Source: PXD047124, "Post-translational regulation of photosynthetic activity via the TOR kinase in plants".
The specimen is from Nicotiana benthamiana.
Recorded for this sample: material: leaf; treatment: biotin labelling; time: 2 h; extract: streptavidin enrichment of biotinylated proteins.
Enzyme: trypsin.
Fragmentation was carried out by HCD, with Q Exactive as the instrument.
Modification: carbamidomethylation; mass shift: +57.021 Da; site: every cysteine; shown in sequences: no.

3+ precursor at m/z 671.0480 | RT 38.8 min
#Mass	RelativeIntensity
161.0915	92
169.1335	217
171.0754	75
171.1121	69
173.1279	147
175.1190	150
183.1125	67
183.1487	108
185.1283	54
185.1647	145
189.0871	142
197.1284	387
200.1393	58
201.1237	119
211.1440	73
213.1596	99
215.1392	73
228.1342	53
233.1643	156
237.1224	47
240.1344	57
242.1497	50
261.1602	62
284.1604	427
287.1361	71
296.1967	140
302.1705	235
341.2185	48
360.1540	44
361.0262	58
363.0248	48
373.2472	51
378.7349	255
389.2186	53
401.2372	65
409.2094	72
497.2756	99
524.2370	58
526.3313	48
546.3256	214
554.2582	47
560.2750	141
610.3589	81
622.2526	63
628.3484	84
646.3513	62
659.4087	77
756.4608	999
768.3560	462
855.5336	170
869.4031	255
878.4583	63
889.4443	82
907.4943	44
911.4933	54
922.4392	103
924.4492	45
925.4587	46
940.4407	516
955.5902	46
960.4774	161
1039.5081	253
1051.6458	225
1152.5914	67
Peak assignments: a2 at 233.1643; b2 at 261.1602; int(QGT) at 287.1361; int(PVV) at 296.1967; y7++ at 378.7349; b3 at 389.2186; int(PISAQ) at 497.2756; y10++ at 526.3313; y5 at 546.3256; int(PISAQL) at 610.3589; b6-H2O at 628.3484; b6 at 646.3513; y6 at 659.4087; y7 at 756.4608; y8 at 855.5336; b9 at 889.4443; b10 at 960.4774; b11-H2O at 1039.5081; y10 at 1051.6458
Putative peptide: FIQGTVADGAPVVPISAQLK (90%)
Mods: none | Calculated mass: 2010.1150 Da | Precursor error: +3.6 ppm | Share of listed intensity explained: 38% | Bond coverage: 9 of 19 | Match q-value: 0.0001 | Precursor neutral mass: 2010.122 Da